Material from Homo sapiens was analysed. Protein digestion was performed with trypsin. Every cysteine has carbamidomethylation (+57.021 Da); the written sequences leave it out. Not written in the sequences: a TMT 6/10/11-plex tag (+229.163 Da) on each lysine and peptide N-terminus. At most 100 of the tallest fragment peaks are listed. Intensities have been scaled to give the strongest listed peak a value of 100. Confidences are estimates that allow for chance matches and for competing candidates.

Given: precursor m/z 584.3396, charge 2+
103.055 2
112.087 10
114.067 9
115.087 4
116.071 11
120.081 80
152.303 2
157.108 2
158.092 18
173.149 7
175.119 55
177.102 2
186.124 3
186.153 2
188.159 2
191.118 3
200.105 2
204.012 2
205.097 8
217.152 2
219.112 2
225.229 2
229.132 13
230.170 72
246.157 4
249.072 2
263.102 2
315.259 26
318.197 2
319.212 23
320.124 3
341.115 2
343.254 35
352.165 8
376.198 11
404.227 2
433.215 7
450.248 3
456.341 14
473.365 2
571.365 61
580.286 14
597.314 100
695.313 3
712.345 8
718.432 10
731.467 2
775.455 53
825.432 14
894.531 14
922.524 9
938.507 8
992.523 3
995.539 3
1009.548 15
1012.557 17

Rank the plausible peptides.
IIDFGFAR
How sure: 99%

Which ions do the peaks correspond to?
y(5) = 597.314 | imm F = 120.081 | cleaved tag = 230.170 | b(3) = 571.365 | y(1) = 175.119 | b(5) = 775.455 | b(1) = 343.254 | a(1) = 315.259 | y(1)-NH3 = 158.092 | a(6) = 894.531 | y(7) = 825.432 | y(5)-NH3 = 580.286 | b(2) = 456.341 | y(2)-NH3 = 229.132 | y(3)-NH3 = 376.198 | imm R-NH3 = 112.087 | b(4) = 718.432 | b(6) = 922.524 | internal-FG = 205.097 | internal-FGF = 352.165 | y(6) = 712.345 | y(4)-NH3 = 433.215 | y(2) = 246.157 | internal-FA-CO = 191.118 | internal-DFG = 320.124 | y(6)-NH3 = 695.313 | y(4) = 450.248 | internal-FG-CO = 177.102 | internal-FA = 219.112 | y(1)-H2O = 157.108 | internal-DF = 263.102

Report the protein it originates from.
Ribosomal protein S6 kinase alpha-4 (RPS6KA4, O75676), residues 549 to 556 (not unique: other genes encoding it, 1).